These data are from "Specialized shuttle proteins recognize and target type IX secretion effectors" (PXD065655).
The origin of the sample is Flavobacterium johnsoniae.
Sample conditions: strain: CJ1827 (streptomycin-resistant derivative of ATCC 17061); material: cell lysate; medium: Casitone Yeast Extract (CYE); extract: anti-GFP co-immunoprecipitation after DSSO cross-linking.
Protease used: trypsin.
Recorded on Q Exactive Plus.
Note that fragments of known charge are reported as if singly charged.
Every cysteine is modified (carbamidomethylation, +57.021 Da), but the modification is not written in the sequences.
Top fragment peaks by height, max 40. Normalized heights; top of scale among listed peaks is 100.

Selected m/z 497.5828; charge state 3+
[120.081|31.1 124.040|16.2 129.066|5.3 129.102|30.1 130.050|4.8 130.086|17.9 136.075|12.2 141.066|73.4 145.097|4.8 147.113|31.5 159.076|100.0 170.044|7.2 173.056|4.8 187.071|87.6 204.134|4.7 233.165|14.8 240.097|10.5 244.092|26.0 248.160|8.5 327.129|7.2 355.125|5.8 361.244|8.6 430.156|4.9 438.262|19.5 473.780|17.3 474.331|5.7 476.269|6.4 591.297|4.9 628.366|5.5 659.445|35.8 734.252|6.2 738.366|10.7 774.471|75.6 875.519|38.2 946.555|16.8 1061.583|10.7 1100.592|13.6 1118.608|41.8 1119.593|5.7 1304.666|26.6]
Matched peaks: 129.102 (y1-H2O), 130.086 (y1-NH3), 147.113 (y1), 355.125 (b3-H2O), 476.269 (y4), 591.297 (y5), 1100.592 (y10-H2O), 1118.608 (y10)
Rank 1: EDQQKVTADLTN[+0.9840]K (likely, 80%)
Measured neutral mass: 1489.727 Da